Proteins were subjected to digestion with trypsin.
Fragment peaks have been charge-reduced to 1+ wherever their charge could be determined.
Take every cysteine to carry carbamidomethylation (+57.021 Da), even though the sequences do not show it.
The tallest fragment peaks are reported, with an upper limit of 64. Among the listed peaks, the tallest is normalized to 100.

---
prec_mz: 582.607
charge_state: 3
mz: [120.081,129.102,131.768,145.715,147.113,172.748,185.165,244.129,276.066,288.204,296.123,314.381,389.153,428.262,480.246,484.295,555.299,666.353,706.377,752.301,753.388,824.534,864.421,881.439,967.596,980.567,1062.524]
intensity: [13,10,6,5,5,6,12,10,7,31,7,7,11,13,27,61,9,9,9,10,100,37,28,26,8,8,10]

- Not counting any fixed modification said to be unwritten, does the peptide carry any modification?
  None to report.

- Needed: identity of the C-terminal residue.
  K, lysine.

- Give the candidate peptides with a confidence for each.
  IDCFSEIQSSVFGEK
Estimated confidence: 99%

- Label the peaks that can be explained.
  m/z 147.113: y(1)
m/z 480.246: y(4)
m/z 666.353: y(6)
m/z 753.388: y(7)
m/z 881.439: y(8)
m/z 389.153: b(3)
m/z 752.301: b(6)
m/z 129.102: y(1)-H2O
m/z 864.421: y(8)-NH3
m/z 276.066: int(DC)
m/z 120.081: Imm-F

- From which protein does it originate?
  Nucleolar protein 56 (LOC118270631, A0A9R0D6V7, Spodoptera frugiperda), residues 384 to 398; it is shared, with other genes numbering 2.